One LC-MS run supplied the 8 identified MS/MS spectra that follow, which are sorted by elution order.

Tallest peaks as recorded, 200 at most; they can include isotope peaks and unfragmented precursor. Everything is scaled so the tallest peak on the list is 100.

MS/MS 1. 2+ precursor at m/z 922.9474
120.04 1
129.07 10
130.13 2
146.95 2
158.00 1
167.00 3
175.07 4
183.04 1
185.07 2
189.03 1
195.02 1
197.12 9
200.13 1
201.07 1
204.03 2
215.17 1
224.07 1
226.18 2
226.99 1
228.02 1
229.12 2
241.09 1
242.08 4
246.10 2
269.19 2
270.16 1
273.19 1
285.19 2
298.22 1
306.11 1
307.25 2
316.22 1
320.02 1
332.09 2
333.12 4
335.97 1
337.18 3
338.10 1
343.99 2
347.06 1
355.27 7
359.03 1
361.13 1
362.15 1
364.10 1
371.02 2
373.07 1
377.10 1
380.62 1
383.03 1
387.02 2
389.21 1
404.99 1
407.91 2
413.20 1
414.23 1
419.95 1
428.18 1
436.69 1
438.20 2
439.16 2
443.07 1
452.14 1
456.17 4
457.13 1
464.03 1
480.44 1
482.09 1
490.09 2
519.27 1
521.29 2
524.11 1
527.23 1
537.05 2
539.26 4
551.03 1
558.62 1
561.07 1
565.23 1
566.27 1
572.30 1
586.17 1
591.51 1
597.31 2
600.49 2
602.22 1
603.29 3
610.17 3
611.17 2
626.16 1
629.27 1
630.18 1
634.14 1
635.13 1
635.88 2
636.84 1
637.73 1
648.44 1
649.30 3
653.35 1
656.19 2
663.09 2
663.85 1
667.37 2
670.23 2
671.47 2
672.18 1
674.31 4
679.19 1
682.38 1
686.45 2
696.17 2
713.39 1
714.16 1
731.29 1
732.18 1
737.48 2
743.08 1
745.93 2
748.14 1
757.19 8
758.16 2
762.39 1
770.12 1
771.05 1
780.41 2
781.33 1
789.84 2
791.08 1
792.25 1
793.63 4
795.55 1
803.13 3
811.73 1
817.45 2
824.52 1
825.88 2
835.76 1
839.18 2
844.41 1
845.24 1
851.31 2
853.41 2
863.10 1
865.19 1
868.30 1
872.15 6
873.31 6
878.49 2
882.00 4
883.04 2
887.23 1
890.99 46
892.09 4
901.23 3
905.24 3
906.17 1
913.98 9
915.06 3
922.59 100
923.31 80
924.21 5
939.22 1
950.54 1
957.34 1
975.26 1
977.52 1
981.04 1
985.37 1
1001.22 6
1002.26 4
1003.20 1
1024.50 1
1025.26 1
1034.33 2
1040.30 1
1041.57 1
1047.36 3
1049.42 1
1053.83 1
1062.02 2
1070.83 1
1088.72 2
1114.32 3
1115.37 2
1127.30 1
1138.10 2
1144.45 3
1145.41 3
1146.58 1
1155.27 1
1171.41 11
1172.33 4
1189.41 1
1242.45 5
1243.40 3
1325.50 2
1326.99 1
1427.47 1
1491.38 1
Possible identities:
#1 KLLTM(ox)AGIEDC(cam)YTSAR	near certain
Precursor mass error: -0.3 ppm | Protein's organism: Drosophila melanogaster
Fragment ions:
158.00  y1-NH3+
175.07  y1+
224.07  b2-H2O+
242.08  b2+
246.10  y2+
333.12  y3+
337.18  b3-H2O+
355.27  b3+
438.20  b4-H2O+
456.17  b4+
457.13  b4+ M+1
603.29  b5+
674.31  b6+
713.39  b7-H2O+
731.29  b7+
757.19  y6+
758.16  y6+ M+1
844.41  b8+
845.24  b8+ M+1
872.15  y7+
913.98  precursor-H2O++
1001.22  y8+
1002.26  y8+ M+1
1171.41  y10+
1172.33  y10+ M+1
1242.45  y11+
1243.40  y11+ M+1

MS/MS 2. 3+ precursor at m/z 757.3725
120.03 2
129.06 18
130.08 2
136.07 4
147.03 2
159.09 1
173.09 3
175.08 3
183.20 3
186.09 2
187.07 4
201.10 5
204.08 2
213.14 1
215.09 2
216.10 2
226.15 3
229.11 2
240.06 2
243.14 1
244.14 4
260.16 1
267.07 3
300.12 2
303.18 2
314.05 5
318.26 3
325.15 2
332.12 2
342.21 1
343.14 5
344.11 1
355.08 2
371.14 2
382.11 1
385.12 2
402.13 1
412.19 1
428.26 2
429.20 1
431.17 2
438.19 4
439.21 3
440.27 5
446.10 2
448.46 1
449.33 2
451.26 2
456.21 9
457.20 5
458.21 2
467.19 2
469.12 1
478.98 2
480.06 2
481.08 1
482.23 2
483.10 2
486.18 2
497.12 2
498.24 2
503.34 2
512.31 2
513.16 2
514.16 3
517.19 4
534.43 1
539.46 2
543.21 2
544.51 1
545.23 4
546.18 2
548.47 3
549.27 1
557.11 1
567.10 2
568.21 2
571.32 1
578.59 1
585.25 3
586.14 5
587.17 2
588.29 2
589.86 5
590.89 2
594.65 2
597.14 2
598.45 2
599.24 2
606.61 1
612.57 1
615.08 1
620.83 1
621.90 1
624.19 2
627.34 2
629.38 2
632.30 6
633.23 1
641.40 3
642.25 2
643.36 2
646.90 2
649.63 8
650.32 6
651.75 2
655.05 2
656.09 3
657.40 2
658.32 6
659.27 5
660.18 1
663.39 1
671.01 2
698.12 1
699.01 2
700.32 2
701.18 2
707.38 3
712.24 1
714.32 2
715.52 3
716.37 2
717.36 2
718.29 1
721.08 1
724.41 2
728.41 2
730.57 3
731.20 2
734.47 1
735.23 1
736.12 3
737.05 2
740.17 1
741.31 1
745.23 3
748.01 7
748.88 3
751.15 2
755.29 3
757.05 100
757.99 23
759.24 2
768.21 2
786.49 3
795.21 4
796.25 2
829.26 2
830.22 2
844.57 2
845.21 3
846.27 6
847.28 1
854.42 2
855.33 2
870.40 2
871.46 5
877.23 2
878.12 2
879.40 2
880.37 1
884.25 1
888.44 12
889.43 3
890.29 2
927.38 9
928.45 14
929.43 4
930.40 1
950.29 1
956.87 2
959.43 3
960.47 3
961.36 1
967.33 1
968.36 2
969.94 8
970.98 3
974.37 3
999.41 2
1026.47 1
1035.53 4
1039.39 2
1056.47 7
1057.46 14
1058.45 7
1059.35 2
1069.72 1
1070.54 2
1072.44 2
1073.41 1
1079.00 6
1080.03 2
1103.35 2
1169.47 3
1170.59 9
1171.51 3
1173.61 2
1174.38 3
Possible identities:
#1 ISMYSVETGKAEQTLDAQNGK	near certain
Precursor mass error: +2.7 ppm | Protein's organism: Drosophila melanogaster
Fragment ions:
129.06  y1-H2O+
136.07  imm(Y)
147.03  y1+
201.10  b2+
204.08  y2+
318.26  y3+
332.12  b3+
446.10  y4+
517.19  y5+
632.30  y6+
633.23  y6+ M+1
845.21  y16++
846.27  y8+
847.28  y8+ M+1
888.44  y17++
969.94  y18++
974.37  y9+
1035.53  y19++
1079.00  y20++

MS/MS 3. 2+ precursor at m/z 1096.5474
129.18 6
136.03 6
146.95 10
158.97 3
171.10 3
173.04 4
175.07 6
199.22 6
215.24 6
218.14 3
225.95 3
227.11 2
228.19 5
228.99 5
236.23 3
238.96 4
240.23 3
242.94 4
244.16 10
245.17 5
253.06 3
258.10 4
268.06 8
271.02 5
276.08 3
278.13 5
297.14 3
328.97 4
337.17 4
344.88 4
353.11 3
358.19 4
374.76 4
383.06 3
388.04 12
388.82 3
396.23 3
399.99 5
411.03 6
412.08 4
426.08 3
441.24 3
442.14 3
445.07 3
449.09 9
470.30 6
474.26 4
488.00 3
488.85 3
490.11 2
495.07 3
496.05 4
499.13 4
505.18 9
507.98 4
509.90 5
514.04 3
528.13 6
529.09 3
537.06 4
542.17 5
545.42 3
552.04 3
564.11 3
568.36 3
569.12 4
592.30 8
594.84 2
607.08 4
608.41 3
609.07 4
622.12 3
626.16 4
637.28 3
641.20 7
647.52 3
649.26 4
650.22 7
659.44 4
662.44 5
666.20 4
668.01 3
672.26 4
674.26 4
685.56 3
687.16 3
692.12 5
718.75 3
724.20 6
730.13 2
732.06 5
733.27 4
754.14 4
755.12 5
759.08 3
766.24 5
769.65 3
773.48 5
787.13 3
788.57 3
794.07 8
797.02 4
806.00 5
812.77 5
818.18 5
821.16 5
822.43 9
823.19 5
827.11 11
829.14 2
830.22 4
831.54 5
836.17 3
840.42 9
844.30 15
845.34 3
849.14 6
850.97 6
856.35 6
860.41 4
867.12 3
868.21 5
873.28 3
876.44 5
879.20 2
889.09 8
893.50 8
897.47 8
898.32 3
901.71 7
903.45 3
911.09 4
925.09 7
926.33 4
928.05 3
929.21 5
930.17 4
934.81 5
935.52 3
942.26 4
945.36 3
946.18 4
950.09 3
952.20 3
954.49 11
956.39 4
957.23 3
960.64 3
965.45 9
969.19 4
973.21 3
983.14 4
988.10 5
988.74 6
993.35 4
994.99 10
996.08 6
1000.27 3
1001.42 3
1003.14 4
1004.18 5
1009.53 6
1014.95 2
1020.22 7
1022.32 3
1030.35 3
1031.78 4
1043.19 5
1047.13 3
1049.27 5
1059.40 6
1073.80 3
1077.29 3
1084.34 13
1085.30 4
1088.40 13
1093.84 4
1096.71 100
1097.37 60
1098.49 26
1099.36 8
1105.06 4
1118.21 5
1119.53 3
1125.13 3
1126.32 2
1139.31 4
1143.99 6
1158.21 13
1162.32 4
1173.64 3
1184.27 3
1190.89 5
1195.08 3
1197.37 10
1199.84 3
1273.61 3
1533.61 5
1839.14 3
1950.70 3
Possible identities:
#1 VSVLNGDHPGPVQC(cam)VQFNPK	very likely
Precursor mass error: -1.9 ppm | Protein's organism: Drosophila melanogaster
Fragment ions:
146.95  y1+
158.97  a2+
244.16  y2+
258.10  a3+
268.06  b3-H2O+
358.19  y3+
505.18  y4+
609.07  y10++
637.28  y11++
822.43  b8+
840.42  y15++
897.47  y16++
1020.22  y8+
1047.13  y19++
1119.53  y9+
1273.61  y11+

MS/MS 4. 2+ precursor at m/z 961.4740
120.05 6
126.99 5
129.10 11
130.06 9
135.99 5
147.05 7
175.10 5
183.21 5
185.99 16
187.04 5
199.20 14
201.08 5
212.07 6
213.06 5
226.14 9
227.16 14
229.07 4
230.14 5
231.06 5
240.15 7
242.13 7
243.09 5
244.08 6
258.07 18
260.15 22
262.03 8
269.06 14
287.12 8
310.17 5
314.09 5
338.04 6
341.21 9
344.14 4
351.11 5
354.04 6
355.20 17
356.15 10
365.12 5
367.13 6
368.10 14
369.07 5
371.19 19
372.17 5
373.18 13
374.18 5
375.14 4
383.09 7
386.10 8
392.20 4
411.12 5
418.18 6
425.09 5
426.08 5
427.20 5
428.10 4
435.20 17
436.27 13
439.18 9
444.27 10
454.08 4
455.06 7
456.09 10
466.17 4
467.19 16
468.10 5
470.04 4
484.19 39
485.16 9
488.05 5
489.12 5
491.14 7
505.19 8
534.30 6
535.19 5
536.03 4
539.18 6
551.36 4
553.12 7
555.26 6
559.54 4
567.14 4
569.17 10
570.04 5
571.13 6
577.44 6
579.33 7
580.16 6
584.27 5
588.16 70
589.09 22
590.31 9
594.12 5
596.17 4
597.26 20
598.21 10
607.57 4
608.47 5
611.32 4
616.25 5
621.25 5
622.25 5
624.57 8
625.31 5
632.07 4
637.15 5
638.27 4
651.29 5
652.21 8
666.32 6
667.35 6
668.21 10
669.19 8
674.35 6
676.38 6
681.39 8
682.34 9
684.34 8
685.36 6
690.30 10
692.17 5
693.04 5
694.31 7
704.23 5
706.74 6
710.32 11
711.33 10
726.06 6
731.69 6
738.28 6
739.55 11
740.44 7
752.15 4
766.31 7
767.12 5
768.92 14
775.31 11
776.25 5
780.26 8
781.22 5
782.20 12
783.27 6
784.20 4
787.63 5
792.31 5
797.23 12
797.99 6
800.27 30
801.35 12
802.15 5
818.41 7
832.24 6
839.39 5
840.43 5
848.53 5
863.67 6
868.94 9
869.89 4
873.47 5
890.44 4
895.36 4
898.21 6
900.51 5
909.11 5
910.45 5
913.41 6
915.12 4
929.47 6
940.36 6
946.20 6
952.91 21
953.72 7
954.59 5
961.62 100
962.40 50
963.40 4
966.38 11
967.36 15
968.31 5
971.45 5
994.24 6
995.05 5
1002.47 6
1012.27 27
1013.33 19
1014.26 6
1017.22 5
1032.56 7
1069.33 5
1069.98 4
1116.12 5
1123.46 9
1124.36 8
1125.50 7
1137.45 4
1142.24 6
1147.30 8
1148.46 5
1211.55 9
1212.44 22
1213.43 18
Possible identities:
#1 IIQEILAEPDPDPKDND	near certain
Precursor mass error: +0.9 ppm | Protein's organism: Drosophila melanogaster
Fragment ions:
199.20  a2+
227.16  b2+
355.20  b3+
466.17  b4-H2O+
467.19  b4-NH3+
468.10  b4-NH3+ M+1
484.19  b4+
485.16  b4+ M+1
491.14  y4+
579.33  b5-H2O+
588.16  y5+
589.09  y5+ M+1
597.26  b5+
598.21  b5+ M+1
682.34  a6+
710.32  b6+
800.27  y7+
801.35  y7+ M+1
910.45  b8+
1012.27  y9+
1013.33  y9+ M+1
1212.44  y11+
1213.43  y11+ M+1

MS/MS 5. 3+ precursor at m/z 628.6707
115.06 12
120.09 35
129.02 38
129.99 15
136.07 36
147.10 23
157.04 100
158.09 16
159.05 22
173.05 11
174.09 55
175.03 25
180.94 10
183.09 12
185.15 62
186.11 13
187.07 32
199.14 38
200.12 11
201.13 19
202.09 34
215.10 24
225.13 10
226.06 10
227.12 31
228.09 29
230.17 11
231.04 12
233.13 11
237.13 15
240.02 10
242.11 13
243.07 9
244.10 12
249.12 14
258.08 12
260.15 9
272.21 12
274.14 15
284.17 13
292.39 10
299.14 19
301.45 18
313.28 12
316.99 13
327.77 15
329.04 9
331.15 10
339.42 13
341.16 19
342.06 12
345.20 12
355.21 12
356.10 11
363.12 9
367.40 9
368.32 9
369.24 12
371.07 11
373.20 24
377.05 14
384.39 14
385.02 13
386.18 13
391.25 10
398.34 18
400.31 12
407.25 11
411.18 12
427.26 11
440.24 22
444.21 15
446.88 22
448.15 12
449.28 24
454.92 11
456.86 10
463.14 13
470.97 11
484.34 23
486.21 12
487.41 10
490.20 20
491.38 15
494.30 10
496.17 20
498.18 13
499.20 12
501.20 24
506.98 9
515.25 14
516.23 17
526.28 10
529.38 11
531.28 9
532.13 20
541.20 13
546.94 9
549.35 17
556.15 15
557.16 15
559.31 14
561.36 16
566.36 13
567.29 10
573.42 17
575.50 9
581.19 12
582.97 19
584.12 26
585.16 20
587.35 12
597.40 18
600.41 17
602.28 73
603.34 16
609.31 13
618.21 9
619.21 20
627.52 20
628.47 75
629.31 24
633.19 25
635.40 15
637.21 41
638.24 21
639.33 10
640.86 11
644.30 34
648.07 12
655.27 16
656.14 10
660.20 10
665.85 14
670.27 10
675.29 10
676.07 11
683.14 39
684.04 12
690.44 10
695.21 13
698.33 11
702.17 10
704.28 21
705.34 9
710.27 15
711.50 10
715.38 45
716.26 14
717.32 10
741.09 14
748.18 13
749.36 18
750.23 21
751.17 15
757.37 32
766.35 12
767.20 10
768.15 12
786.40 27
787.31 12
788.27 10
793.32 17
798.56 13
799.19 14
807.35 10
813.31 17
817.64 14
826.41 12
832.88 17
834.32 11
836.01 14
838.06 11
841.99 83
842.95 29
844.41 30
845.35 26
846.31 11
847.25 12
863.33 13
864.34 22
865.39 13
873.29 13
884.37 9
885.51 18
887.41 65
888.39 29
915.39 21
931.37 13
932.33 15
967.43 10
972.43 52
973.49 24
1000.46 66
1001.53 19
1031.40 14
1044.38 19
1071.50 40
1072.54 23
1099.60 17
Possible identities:
#1 NSPSFDHVLTAITQVVR	near certain
Precursor mass error: +0.1 ppm | Protein's organism: Drosophila melanogaster
Fragment ions:
120.09  imm(F)
157.04  y1-H2O+
174.09  a2+
187.07  y3++
202.09  b2+
274.14  y2+
299.14  b3+
373.20  y3+
386.18  b4+
501.20  y4+
602.28  y5+
603.34  y5+ M+1
715.38  y6+
716.26  y6+ M+1
786.40  y7+
787.31  y7+ M+1
841.99  y15++
884.37  b8+
887.41  y8+
888.39  y8+ M+1
1000.46  y9+
1001.53  y9+ M+1
1099.60  y10+

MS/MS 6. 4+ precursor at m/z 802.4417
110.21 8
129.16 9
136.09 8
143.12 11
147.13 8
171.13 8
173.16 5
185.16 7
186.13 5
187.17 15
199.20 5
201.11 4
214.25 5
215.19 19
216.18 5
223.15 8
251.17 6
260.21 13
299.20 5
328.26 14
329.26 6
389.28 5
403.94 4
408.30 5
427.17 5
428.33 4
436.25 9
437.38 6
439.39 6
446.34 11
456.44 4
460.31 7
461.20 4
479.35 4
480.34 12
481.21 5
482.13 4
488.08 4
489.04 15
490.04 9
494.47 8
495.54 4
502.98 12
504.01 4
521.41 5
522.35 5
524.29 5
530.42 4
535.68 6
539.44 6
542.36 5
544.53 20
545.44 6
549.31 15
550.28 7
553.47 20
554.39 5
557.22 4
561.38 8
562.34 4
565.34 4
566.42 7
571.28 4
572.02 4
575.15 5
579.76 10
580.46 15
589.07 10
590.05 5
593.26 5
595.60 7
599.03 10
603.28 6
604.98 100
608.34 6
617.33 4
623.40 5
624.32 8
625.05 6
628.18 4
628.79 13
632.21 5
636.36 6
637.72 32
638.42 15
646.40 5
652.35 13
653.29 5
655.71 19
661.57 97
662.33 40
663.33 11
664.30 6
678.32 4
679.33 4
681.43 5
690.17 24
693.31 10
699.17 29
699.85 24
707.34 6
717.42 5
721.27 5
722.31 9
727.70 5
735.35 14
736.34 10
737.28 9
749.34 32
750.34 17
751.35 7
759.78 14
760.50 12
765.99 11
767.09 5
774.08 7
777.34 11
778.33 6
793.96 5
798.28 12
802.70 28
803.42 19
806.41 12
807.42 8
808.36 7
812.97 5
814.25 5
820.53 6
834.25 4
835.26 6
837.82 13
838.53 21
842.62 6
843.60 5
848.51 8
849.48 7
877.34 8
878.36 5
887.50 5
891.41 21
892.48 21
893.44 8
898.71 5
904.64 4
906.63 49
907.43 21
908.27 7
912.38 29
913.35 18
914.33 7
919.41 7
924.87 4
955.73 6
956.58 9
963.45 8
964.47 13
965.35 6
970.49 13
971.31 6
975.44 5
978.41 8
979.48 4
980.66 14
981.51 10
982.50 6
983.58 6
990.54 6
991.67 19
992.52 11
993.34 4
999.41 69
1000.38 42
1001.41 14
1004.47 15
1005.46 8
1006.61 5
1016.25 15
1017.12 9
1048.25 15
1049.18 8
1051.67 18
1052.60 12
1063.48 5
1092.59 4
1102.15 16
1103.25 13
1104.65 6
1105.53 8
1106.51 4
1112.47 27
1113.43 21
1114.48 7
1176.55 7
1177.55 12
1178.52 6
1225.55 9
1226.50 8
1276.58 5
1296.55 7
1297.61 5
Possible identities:
#1 GIQHLLDNLTAAGKLEHVALLSYSTTAELK	near certain
Precursor mass error: +0.9 ppm | Protein's organism: Drosophila melanogaster
Fragment ions:
136.09  imm(Y)
143.12  a2+
147.13  y1+
171.13  b2+
260.21  y2+
299.20  b3+
436.25  b4+
446.34  b8++
460.31  y4+
549.31  b5+
550.28  b5+ M+1
604.98  b17+++
637.72  b18+++
661.57  b19+++
662.33  y6+ or b6+
749.34  y7+
750.34  y7+ M+1
777.34  b7+
778.33  b7+ M+1
837.82  b16++
891.41  b8+
906.63  b17++
912.38  y8+
913.35  y8+ M+1
980.66  y18++
991.67  b19++
999.41  y9+
1000.38  y9+ M+1
1004.47  b9+
1005.46  b9+ M+1
1016.25  y19++
1048.25  b20++
1051.67  y20++
1102.15  y21++
1105.53  b10+
1106.51  b10+ M+1
1112.47  y10+
1113.43  y10+ M+1
1176.55  b11+
1225.55  y11+
1226.50  y11+ M+1
1296.55  y12+
1297.61  y12+ M+1

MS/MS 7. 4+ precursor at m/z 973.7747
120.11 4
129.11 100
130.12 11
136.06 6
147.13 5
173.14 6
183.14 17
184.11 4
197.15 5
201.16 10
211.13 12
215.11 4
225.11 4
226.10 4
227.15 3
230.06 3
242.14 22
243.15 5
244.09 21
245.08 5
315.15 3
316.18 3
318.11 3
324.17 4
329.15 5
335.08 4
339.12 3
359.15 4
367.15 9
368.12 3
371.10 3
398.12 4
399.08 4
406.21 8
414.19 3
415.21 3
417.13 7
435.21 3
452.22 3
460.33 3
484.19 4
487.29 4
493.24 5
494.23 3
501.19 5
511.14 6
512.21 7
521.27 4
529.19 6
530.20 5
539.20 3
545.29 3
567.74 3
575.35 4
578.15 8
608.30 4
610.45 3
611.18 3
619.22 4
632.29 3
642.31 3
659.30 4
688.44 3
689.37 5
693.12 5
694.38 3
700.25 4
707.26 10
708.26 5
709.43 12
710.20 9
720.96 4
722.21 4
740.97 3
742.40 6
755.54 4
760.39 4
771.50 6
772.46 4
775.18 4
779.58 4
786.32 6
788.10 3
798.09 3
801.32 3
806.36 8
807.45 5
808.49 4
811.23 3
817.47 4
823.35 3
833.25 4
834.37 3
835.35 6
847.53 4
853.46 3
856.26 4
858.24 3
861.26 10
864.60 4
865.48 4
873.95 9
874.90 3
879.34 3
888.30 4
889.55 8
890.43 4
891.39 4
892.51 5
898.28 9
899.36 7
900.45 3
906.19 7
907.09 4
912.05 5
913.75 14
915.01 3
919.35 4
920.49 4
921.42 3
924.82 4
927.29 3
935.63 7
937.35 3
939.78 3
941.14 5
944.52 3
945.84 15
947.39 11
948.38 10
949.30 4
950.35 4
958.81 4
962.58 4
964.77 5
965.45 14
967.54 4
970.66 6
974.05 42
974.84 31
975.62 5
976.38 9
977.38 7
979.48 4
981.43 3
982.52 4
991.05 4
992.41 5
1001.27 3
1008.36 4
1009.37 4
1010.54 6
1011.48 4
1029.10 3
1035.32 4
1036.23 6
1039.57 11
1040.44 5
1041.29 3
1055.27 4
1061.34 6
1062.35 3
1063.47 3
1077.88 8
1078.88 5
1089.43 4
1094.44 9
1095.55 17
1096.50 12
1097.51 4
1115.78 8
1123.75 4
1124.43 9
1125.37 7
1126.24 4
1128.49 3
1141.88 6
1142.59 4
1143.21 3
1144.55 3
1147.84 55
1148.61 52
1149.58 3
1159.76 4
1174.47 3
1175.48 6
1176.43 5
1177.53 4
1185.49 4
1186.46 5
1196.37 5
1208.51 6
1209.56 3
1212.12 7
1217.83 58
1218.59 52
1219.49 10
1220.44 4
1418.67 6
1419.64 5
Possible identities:
#1 LKPLPLETVRPFVFESVVLADHADELGLVEGDASTK	near certain
Precursor mass error: +0.7 ppm | Protein's organism: Drosophila melanogaster
Fragment ions:
120.11  imm(F)
129.11  y1-H2O+
147.13  y1+
242.14  b2+
335.08  y3+
339.12  b3+
406.21  y4+
452.22  b4+
707.26  y7+
708.26  y7+ M+1
709.43  y21+++
806.36  y8+
807.45  y8+ M+1
892.51  b8+
919.35  y9+
976.38  y10+
977.38  y10+ M+1
1147.84  y32+++ or b10+
1217.83  y34+++

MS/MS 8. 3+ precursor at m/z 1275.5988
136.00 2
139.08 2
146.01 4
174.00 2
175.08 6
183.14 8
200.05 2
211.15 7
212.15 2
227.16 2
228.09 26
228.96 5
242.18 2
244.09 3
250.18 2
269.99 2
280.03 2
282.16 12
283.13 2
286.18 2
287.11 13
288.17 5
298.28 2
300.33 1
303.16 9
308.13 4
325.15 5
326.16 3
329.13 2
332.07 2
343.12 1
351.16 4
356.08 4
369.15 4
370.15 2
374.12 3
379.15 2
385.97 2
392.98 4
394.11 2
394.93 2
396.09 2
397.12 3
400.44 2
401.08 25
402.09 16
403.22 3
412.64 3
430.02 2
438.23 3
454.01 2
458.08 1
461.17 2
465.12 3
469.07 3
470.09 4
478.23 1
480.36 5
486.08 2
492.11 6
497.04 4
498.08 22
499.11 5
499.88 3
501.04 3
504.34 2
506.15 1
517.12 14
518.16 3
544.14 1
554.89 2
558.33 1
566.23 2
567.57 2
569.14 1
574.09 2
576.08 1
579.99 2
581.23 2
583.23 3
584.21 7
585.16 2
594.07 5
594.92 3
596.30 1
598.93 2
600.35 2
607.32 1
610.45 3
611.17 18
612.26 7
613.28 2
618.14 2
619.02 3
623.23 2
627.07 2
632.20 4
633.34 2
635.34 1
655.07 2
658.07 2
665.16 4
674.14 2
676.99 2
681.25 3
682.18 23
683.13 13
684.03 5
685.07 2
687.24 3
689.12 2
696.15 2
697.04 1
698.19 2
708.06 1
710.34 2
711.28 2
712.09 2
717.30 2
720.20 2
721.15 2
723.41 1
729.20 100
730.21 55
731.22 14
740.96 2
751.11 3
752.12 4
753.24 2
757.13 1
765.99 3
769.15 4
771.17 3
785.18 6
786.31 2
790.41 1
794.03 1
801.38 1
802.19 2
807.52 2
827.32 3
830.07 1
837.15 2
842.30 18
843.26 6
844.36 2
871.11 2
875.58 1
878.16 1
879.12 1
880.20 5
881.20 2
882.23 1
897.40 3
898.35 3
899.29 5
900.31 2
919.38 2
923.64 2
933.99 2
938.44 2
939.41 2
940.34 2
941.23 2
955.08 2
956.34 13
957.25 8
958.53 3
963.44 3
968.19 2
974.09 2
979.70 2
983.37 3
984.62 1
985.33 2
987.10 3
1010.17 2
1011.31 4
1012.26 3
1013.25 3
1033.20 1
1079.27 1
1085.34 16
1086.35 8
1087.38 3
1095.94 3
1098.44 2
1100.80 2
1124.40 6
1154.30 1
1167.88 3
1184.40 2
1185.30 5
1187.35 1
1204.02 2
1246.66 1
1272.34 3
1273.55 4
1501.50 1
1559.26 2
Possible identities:
#1 (ac)-MINPIASESEAINSATYVDNYIDSVENLPDDVQR	near certain
Precursor mass error: +0.3 ppm | Protein's organism: Drosophila melanogaster
Fragment ions:
136.00  imm(Y)
146.01  a1+
175.08  y1+
287.11  b2+
303.16  y2+
401.08  b3+
402.09  y3+
403.22  y3+ M+1
498.08  b4+
517.12  y4+
518.16  y4+ M+1
611.17  b5+
612.26  b5+ M+1
632.20  y5+
633.34  y5+ M+1
665.16  b6-NH3+
682.18  b6+
729.20  y6+
730.21  y6+ M+1
769.15  b7+
842.30  y7+
843.26  y7+ M+1
956.34  y8+
957.25  y8+ M+1
1085.34  y9+
1086.35  y9+ M+1
1184.40  y10+

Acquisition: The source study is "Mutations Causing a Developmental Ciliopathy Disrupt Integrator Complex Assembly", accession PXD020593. The study's record names Drosophila melanogaster and Homo sapiens. Sample details: strain: S2. The proteins had been digested by trypsin. The mass spectrometer was Orbitrap Fusion. Fragments were measured at unit resolution, so match them within 0.5 m/z.